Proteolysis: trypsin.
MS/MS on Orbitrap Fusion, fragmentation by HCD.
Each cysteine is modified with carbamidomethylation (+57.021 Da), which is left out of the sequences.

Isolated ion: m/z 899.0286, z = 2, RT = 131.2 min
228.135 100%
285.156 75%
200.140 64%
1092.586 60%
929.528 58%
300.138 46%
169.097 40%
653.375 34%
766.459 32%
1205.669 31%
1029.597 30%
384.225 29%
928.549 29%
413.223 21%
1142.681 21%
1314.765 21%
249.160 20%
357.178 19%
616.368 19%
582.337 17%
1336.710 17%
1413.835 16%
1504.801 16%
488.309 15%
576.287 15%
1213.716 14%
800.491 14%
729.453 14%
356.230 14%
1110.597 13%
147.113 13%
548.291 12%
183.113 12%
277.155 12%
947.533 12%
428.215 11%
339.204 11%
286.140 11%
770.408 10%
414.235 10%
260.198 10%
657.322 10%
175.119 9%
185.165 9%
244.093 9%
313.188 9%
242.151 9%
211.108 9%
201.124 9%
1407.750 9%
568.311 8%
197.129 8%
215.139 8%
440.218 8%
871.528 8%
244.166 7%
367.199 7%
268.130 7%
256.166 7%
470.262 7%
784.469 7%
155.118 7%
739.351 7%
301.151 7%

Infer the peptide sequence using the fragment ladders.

In neutral form, the 2+ precursor at m/z 899.0286 has a mass of 1796.043 Da.

The y series is read from the C-terminus and starts from water plus a proton (19.018):
y1 147.113: +128.095 = K
y2 260.198: +113.085 = L/I
y4 488.309: +228.111 = a gap that fits D + L/I, or E + V, or M + P (order open)
y5 616.368: +128.059 = Q
y6 729.453: +113.085 = L/I
y7 800.491: +71.038 = A
y8 871.528: +71.037 = A
y9 928.549: +57.021 = G
y10 1029.597: +101.048 = T
y11 1142.681: +113.084 = L/I
y12 1213.716: +71.035 = A
y13 1314.765: +101.049 = T
y14 1413.835: +99.070 = V
Last y ion to whole peptide (MH+): 383.21 = a gap, not read here

From a start of one proton (1.007), the b ions read from the N-terminal end:
b2 228.135: +227.128 = a gap that fits A + R, or L/I + N, or Q + V (order open)
b3 285.156: +57.021 = G
b4 384.225: +99.069 = V

What the steps support is (227.128 Da)GVVTALTGAALQ(228.111 Da)LK; they leave the rest open. L is written for L/I.

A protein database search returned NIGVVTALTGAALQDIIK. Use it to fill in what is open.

- NI: calculated 227.127, observed 227.128
- DI: calculated 228.111, observed 228.111
Peptide mass: 1796.041 Da (calculated).

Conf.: very high, 99%
Fragment ions: {"228.135": "b2", "285.156": "b3", "200.140": "a2", "1029.597": "y10", "384.225": "b4", "928.549": "y9", "1142.681": "y11", "1314.765": "y13", "357.178": "int. LQD", "616.368": "y5", "1413.835": "y14", "488.309": "y4", "1213.716": "y12", "800.491": "y7", "729.453": "y6", "356.230": "a4", "147.113": "y1", "183.113": "int. VT-H2O", "428.215": "int. ALQD", "260.198": "y2", "244.093": "int. QD", "313.188": "int. ALQ", "242.151": "int. LQ", "211.108": "b2-NH3", "201.124": "int. VT", "1407.750": "b15-NH3", "197.129": "int. LT-H2O", "215.139": "int. LT", "871.528": "y8", "367.199": "b4-NH3", "268.130": "b3-NH3", "256.166": "int. GVV", "470.262": "int. LQDI", "301.151": "int. TGAA"}